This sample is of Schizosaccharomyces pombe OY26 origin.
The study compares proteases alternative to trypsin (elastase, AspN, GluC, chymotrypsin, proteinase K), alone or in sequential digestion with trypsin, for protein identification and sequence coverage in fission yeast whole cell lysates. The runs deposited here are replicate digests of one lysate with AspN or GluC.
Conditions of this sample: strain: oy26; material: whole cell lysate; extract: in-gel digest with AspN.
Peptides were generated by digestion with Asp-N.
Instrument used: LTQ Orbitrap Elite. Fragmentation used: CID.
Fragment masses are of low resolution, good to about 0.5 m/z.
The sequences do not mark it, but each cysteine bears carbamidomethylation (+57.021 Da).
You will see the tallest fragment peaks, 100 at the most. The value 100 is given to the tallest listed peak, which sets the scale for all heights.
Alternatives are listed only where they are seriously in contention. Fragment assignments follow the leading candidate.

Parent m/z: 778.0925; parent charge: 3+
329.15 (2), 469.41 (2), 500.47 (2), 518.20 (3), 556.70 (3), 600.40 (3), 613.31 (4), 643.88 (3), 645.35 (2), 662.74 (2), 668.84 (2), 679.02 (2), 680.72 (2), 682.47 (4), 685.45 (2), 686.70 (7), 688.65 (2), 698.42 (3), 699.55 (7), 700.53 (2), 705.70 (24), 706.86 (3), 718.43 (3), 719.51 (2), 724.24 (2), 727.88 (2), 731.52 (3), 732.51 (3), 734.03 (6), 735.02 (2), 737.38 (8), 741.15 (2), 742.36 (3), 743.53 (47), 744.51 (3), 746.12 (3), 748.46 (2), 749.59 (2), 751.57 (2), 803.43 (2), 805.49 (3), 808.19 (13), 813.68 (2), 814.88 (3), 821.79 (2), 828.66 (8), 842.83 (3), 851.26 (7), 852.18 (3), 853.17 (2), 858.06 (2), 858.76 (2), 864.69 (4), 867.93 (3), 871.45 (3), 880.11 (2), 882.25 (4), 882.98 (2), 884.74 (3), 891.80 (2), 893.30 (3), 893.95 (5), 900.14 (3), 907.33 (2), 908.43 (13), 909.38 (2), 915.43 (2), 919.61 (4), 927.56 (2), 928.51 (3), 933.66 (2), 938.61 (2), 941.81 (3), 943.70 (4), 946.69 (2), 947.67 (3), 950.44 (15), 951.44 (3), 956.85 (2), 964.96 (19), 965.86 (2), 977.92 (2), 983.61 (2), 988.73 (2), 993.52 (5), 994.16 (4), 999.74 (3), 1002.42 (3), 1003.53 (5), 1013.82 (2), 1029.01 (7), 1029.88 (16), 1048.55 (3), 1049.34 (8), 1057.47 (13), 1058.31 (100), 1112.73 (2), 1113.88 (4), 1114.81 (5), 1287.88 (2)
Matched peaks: 518.20 -> y5, 718.43 -> y7 +SL, 805.49 -> y8 +S, 828.66 -> b8, 1112.73 -> b11 +GKV, 808.19 -> b16^2+, 908.43 -> b18^2+ +SL, 964.96 -> b19^2+ +L, 1057.47 -> b21^2+ +EG, 705.70 -> b21^3+, 743.53 -> b22^3+ +L, 950.44 -> y19-18^2+ or y19-17^2+
Ranking:
1. DNVSALVEGKVSSKLSSLLEGLS | 99%
Modifications: none
Elemental formula: C100H174N26O37
Calculated monoisotopic mass: 2331.2533 Da
Mass error: +1.0 ppm
Explained intensity: 30%
Protein: Nucleolar protein 58 (nop58, Q9P7S7)
Protein positions: 57-79
Organism: Schizosaccharomyces pombe